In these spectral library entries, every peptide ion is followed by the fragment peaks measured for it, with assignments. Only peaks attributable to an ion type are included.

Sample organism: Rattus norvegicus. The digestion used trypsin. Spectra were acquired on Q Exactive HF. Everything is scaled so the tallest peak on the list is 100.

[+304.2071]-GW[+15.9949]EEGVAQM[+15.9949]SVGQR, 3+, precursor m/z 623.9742
175.119 38 y1
305.214 34 whole tag
360.199 35 y3
362.236 100 b1
459.267 17 y4
546.299 59 y5
564.310 25 b2
629.337 47 y6-64
757.395 49 y7-64
803.383 17 y7-18
821.394 20 y7
822.395 25 b4
828.432 79 y8-64
861.406 50 b5-18
879.416 96 b5
892.430 35 y8
How sure: 90%

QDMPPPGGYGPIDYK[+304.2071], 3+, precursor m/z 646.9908
136.076 48 Y immonium
244.093 21 b2
305.215 39 whole tag
451.320 100 y1
614.384 46 y2
729.411 68 y3
780.335 12 b8
939.548 15 y5
1467.783 15 y11
How sure: 99%